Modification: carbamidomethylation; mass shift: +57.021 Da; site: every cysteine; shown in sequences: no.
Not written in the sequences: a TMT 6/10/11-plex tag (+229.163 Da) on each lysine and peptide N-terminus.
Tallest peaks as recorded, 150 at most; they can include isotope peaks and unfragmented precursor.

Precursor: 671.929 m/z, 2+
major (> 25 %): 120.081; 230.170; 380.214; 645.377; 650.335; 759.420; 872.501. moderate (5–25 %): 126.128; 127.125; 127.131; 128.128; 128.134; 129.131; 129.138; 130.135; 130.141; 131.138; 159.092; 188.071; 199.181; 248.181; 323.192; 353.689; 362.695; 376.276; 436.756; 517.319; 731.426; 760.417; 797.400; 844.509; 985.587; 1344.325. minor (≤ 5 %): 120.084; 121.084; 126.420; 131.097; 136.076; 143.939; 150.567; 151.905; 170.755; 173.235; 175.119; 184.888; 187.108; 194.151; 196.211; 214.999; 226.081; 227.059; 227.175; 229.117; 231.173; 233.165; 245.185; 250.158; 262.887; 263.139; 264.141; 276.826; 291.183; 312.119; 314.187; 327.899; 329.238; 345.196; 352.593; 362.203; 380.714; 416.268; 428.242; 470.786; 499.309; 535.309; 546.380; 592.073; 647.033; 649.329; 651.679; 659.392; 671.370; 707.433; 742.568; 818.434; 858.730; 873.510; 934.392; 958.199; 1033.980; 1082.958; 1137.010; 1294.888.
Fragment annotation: 245.185 y2, 329.238 b1, 416.268 b2, 517.319 b3, 645.377 b4, 759.420 b5, 872.501 b6, 985.587 b7, 227.175 y2-H2O, 499.309 b3-H2O, 731.426 a5, 844.509 a6, 230.170 cleaved tag, 126.128 reporter, 127.125 reporter, 127.131 reporter, 128.128 reporter, 128.134 reporter, 129.131 reporter, 129.138 reporter, 130.135 reporter, 130.141 reporter, 131.138 reporter, 231.173 cleaved tag M+1, 760.417 b5 M+1, 873.510 b6 M+1
ID: VSTQNLLLLL
Match probability: 0.99
Next best: -
Elemental formula: C59[13C]4H112N13[15N]O17 | Monoisotopic mass: 1341.8434 Da | Intensity explained: 50% | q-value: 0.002 | Protein match: Apolipoprotein L1 (APOL1, O14791) | Observed mass: 1341.843 Da | Cleavage: one end was not made by the enzyme | Order not shown by the fragments: none

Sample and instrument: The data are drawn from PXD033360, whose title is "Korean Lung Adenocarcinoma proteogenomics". The sample derives from Homo sapiens. Conditions of this sample: material: lung tissue; clinical group: never-smoker lung adenocarcinoma without EGFR or ALK alteration; extract: tryptic peptides, high-pH reversed-phase fraction, global proteome; fraction: 22. Digestion was done with trypsin. Spectra were recorded on Q Exactive using HCD fragmentation.